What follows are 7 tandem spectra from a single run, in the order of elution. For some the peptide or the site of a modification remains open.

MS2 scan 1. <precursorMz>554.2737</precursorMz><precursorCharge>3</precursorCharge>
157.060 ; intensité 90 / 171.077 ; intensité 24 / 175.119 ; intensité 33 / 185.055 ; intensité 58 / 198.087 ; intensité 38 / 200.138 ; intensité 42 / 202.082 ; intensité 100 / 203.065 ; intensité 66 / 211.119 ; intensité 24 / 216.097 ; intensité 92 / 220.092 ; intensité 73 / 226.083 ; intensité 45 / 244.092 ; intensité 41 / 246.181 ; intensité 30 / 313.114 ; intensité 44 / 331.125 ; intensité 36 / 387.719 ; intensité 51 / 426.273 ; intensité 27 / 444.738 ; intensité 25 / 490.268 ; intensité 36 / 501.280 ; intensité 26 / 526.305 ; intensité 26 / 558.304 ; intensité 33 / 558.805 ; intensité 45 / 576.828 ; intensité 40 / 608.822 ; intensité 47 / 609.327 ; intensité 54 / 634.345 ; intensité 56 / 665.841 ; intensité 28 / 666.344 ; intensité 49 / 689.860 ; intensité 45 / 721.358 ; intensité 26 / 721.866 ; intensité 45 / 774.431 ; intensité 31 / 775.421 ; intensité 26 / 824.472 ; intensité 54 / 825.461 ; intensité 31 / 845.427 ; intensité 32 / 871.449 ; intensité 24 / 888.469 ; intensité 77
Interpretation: SNQN[Deamidated]TNINQRPM[Oxidation]VK
Chance of being right: 45%
Other candidates: SN[Deamidated]QNTNINQRPM[Oxidation]VK 30%; SNQ[Deamidated]NTNINQRPM[Oxidation]VK 20%
Same sequence; the site is what is uncertain.
Protein match: DNA-directed RNA polymerase subunit beta (rpoB, Q1LI20)
Assigned peaks under the best match: 185.055 is b2-NH3, 202.082 is b2, 246.181 is y2, 313.114 is b3-NH3, 331.125 is internal N[Deamidated]TN, 387.719 is y6++, 426.273 is y4-CH4SO, 444.738 is y7++, 490.268 is y4, 501.280 is y8++, 526.305 is y9-CH4SO++, 558.304 is y9++, 558.805 is y9++ M+1, 576.828 is y10-CH4SO++, 608.822 is y10++, 609.327 is y10++ M+1, 634.345 is y11-CH4SO++, 666.344 is y11++, 721.358 is y12-H2O++, 774.431 is y6, 824.472 is y7-CH4SO, 871.449 is y7-NH3, 888.469 is y7

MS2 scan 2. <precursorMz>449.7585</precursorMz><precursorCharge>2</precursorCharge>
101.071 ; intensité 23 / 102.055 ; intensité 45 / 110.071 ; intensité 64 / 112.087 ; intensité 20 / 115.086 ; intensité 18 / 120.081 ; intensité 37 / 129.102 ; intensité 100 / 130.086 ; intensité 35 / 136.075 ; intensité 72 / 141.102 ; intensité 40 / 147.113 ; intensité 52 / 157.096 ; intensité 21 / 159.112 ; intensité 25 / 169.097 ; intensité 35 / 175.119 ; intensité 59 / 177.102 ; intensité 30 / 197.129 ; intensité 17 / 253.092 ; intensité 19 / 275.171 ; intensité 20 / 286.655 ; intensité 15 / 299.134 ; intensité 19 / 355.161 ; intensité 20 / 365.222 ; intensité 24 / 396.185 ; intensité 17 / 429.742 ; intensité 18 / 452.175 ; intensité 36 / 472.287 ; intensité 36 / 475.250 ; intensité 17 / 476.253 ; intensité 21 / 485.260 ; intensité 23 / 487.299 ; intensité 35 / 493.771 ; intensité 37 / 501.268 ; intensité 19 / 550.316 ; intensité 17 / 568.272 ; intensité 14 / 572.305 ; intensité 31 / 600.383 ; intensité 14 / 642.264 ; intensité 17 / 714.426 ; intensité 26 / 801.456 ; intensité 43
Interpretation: PSNLGVVGR
Chance of being right: 99%
Monoisotopic mass: 897.5032 Da; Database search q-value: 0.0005; Protein match: UTP--glucose-1-phosphate uridylyltransferase (galU, Q1LK18); Residues whose order the peaks leave open: G5-G8
Assigned peaks: 112.087 is imm R-NH3, 157.096 is a2, 175.119 is y1, 299.134 is b3, 487.299 is y5, 600.383 is y6, 714.426 is y7, 801.456 is y8

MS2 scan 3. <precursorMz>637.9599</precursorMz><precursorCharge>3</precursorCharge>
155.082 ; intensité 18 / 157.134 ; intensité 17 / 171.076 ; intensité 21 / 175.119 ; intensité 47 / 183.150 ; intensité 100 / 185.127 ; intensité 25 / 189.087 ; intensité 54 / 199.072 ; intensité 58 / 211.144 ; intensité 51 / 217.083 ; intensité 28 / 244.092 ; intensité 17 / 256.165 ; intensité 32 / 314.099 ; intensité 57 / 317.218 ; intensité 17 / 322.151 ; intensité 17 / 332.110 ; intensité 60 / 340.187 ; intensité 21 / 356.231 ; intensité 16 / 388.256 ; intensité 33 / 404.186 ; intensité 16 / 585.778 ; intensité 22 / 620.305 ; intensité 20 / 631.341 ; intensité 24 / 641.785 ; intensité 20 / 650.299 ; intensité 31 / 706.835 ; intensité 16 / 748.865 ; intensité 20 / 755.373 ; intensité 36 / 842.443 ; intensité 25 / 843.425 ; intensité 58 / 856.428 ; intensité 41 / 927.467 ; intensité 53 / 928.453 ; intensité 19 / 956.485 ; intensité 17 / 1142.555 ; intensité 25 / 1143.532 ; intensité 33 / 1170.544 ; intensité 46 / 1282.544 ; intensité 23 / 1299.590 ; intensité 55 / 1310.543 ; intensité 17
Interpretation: DTDAPIENEAGN[Ammonia-loss]GLKNDR
Chance of being right: 65%
Other candidates: DTDAPIENEAGNGLKN[Ammonia-loss]DR 5%; other 30%
Same sequence; the site is what is uncertain.
Assigned peaks under the best match: 175.119 is y1, 183.150 is internal PI-CO, 189.087 is a2, 199.072 is b2-H2O, 211.144 is internal PI, 217.083 is b2, 244.092 is internal EN, 314.099 is b3-H2O, 332.110 is b3, 340.187 is internal PIE, 356.231 is internal LKN, 404.186 is y3, 585.778 is y11++, 641.785 is y12-NH3++, 650.299 is y12++, 706.835 is y13++, 755.373 is y14++, 856.428 is y8, 927.467 is y9, 1170.544 is y11, 1282.544 is y12-NH3, 1299.590 is y12

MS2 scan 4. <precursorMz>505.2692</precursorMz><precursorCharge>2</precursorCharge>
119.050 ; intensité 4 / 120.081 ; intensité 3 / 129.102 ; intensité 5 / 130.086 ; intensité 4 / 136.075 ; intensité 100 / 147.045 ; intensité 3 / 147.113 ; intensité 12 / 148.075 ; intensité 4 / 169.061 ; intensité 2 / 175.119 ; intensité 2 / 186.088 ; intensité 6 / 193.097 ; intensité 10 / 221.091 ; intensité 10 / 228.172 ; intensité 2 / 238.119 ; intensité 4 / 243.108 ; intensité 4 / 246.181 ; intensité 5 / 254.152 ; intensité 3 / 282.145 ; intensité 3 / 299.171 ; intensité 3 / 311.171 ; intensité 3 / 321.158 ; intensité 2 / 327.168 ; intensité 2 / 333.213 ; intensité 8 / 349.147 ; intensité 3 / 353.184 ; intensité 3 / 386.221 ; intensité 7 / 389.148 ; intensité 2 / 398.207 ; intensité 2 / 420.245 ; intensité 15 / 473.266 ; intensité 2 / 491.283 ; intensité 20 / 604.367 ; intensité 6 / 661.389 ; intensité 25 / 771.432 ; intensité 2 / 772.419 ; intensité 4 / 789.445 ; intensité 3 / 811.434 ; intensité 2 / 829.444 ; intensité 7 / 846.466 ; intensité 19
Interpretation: YGQGIASSVK
Chance of being right: 99%
Monoisotopic mass: 1008.5240 Da; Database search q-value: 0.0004; Protein match: Leucine/isoleucine/valine transporter subunit, periplasmic-binding component of ABC superfamily (livK1, Q1LKG9); Residues whose order the peaks leave open: none
Assigned peaks: 129.102 is y1-H2O, 130.086 is y1-NH3, 136.075 is imm Y, 147.113 is y1, 186.088 is internal GQ, 193.097 is a2, 221.091 is b2, 228.172 is y2-H2O, 243.108 is internal GQG, 246.181 is y2, 299.171 is internal QGI, 321.158 is a3, 333.213 is y3, 349.147 is b3, 386.221 is y8-H2O++, 389.148 is b4-NH3, 420.245 is y4, 491.283 is y5, 604.367 is y6, 661.389 is y7, 771.432 is y8-H2O, 772.419 is y8-NH3, 789.445 is y8, 829.444 is y9-NH3, 846.466 is y9

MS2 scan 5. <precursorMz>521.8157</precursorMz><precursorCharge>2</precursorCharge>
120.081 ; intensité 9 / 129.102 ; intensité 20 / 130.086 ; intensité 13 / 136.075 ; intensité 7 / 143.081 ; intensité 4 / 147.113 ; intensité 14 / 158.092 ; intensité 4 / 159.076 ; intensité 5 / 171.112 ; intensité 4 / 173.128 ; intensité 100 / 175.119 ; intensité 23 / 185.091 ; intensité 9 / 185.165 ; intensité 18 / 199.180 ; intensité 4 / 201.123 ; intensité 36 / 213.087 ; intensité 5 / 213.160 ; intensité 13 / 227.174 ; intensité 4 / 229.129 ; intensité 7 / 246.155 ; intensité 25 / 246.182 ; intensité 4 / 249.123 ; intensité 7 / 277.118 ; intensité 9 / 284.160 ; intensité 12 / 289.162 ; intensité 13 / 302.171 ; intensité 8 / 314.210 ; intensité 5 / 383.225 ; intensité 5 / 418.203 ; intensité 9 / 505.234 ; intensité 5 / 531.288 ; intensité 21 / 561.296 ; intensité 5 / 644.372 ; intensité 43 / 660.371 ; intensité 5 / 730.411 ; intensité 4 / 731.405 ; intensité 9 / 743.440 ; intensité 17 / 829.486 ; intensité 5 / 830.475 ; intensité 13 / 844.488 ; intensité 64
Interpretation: VIVAVGQ[Deamidated]TVR
Chance of being right: 95%
Monoisotopic mass: 1041.6182 Da; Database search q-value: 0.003; Protein match: Heavy metal cation tricomponent efflux membrane fusion protein NimB (CzcB-like) (nimB, Q1LBD5); Residues whose order the peaks leave open: V1-I2, G6-V9
Assigned peaks: 158.092 is y1-NH3, 175.119 is y1, 185.165 is a2, 213.160 is b2, 561.296 is y5, 660.371 is y6, 731.405 is y7, 830.475 is y8

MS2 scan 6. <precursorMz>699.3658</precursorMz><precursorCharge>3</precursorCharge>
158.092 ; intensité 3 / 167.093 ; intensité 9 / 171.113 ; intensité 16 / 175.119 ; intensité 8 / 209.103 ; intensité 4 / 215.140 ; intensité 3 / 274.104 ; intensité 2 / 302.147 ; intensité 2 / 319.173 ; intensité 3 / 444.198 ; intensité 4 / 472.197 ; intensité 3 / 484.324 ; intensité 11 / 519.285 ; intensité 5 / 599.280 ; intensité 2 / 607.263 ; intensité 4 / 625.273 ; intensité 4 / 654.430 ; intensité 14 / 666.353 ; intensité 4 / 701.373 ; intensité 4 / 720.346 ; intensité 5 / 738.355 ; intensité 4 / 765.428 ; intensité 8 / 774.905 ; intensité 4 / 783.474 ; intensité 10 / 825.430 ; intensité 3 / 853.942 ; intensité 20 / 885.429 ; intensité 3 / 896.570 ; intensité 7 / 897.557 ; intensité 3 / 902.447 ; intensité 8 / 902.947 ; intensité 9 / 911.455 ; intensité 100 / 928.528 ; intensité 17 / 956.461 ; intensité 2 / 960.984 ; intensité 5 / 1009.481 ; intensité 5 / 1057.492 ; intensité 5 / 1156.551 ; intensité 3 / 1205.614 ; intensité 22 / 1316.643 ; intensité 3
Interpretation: AHWETIFAN[Deamidated]ELEGLPVLR
Chance of being right: 95%
Monoisotopic mass: 2095.0738 Da; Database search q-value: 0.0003; Protein match: Metallo-beta-lactamase superfamily protein (Rmet_0101, Q1LS89); Residues whose order the peaks leave open: A1-H2, W3-T5, N9-L11, G13-L14, P15-L17
Assigned peaks: 158.092 is y1-NH3, 175.119 is y1, 209.103 is b2, 484.324 is y4, 607.263 is b5-H2O, 625.273 is b5, 654.430 is y6, 720.346 is b6-H2O, 738.355 is b6, 783.474 is y7, 885.429 is b7, 956.461 is b8

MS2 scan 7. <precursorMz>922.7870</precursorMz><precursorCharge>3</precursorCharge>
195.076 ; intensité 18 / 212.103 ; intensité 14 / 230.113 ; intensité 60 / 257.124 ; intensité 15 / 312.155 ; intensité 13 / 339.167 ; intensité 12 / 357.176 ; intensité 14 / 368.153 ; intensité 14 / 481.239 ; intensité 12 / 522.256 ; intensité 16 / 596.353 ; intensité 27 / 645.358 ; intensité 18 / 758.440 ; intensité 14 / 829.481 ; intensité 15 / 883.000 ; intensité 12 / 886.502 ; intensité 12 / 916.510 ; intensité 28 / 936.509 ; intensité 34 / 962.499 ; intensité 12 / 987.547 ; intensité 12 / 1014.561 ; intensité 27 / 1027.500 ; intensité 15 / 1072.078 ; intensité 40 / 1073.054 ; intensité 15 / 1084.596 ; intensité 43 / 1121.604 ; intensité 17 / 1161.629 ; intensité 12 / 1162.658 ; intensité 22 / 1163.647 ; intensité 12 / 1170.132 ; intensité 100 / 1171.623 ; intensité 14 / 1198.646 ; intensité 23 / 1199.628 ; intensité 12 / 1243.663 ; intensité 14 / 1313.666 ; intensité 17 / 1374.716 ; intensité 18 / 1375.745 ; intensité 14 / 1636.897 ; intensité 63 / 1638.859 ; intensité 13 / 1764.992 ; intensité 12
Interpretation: unassigned

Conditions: Species of origin: Cupriavidus metallidurans CH34. The peptides come from proteins digested with trypsin. Measured on Orbitrap Exploris 480 (HCD).